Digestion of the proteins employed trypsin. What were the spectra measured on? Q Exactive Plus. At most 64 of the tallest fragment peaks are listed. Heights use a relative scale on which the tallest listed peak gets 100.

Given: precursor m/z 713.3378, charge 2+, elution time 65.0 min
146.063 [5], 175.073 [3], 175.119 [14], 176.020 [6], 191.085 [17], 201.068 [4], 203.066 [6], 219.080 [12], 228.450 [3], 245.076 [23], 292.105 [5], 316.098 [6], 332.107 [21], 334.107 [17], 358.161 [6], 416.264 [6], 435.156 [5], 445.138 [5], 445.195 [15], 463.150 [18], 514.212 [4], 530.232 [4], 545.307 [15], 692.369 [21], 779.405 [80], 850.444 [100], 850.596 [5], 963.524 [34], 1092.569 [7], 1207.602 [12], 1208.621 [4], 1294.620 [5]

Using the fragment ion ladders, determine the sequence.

The precursor's neutral mass is 1424.661 Da, given m/z 713.3378 and charge 2+.

In the y series, reading runs from the C-terminus and begins at water plus a proton (19.018):
y1 175.119: +156.101 = R
y3 416.264: +241.145 = a gap, perhaps L/I + Q
y4 545.307: +129.043 = E
y5 692.369: +147.062 = F
y6 779.405: +87.036 = S
y7 850.444: +71.039 = A
y8 963.524: +113.080 = L/I
y9 1092.569: +129.045 = E
y10 1207.602: +115.033 = D
y11 1294.620: +87.018 = S
From the final y ion to the whole peptide (MH+): 131.05 = M

With a proton (1.007) as the starting point, the b ladder from the N-terminus reads:
b2 219.080: +218.073 = a gap, perhaps A + M(+15.99), or M + S
b3 334.107: +115.027 = D
b4 463.150: +129.043 = E

Putting the steps together: MSDELASFE[241.145]R. This is not a full sequence. I and L are not distinguished.

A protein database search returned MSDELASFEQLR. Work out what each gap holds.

The gap of 241.145 is QL, calculated 241.143.
Peptide mass: 1424.661 Da (calculated).

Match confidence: high
Matched peaks: y1 +R at 175.119, y3 +QL at 416.264, y4 +E at 545.307, y5 +F at 692.369, y6 +S at 779.405, y7 +A at 850.444, y8 +L at 963.524, y9 +E at 1092.569, y10 +D at 1207.602, y11 +S at 1294.620, b2 +MS at 219.080, b3 +D at 334.107, b4 +E at 463.150, b2-H2O at 201.068, b3-H2O at 316.098, b4-H2O at 445.138, a2 at 191.085, a4 at 435.156, internal SD-CO at 175.073, internal SD at 203.066, internal DE at 245.076, internal SDE at 332.107, internal DEL at 358.161, internal SDEL at 445.195